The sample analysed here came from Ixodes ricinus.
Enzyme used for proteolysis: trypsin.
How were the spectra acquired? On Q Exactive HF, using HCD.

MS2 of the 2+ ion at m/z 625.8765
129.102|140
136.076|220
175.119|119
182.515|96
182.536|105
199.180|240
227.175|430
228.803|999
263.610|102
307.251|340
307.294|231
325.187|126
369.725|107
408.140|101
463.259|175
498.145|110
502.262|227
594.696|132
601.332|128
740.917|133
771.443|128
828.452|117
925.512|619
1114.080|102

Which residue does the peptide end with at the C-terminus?
The residue is arginine (R).

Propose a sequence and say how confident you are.
LLVPGGIVPETR (99%)

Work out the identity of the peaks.
175.119,y1
199.180,a2
227.175,b2
325.187,internal PGGI
463.259,y9²⁺
502.262,y4
601.332,y5
771.443,y7
828.452,y8
925.512,y9

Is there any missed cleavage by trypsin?
No.

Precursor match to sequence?
-0.8 ppm, based on a calculated m/z of 625.8770.

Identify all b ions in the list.
b2.